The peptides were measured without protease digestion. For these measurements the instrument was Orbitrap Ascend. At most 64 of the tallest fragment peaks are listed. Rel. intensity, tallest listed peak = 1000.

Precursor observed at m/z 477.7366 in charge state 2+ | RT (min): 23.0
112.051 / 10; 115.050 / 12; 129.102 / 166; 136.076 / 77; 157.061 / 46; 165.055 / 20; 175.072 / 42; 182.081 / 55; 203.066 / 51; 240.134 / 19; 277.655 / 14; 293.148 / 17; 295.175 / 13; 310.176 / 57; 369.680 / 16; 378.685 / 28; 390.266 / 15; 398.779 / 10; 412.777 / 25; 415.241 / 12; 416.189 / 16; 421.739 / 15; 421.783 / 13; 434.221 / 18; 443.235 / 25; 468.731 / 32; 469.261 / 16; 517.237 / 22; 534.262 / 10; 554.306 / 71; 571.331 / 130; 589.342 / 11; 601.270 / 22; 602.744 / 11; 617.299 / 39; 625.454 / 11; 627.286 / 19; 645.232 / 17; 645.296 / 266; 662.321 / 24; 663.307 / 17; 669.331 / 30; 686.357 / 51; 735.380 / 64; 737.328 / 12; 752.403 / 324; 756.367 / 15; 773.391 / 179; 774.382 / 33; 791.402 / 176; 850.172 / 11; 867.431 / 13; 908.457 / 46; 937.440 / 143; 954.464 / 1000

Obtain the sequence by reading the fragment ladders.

The precursor ion at m/z 477.7366 carries charge 2+, so its neutral mass is 953.459 Da.

y fragments, read from the C-terminus, starting with one water and one proton (19.018):
y1 182.081: +163.063 = Y
y2 310.176: +128.095 = K
y? 752.403: +442.227 = residues left unassigned
y? 867.431: +115.028 = D
Remainder from the last y ion to MH+: 87.03 = S

The b ladder begins at 1.007 (a proton) and is read from the N-terminus:
b2 203.066: +202.059 = a gap that may be A + M, or C + V, or D + S (this step gives no order)
b4 416.189: +213.123 = a gap that may be G + R, or N + V (this step gives no order)
b5 517.237: +101.048 = T
b6 645.296: +128.059 = Q
b7 773.391: +128.095 = K
The gap from the last b ion to the whole peptide (MH+, less water) is 163.06, which corresponds to Y

The steps fix SD<213.123>TQKY, where a mass stands for residues that they leave open.

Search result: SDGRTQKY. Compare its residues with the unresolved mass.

The gap of 213.123 is GR, calculated 213.123.
The whole peptide comes to 953.457 Da, against 953.459 measured.

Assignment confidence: confident, 99%
Ions assigned: 182.081 is y1 +Y | 310.176 is y2 +K | 752.403 is y6 | 867.431 is y7 +D | 434.221 is y7^2 | 203.066 is b2 +SD | 416.189 is b4 +GR | 517.237 is b5 +T | 645.296 is b6 +Q | 773.391 is b7 +K | 293.148 is y2-17 | 735.380 is y6-17 | 627.286 is b6-18 | 756.367 is b7-17 | 378.685 is b7-17^2 | 175.072 is a2 | 617.299 is a6 | 468.731 is parent-18^2 | 954.464 is parent | 443.235 is internal-GRTQ | 136.076 is imm Y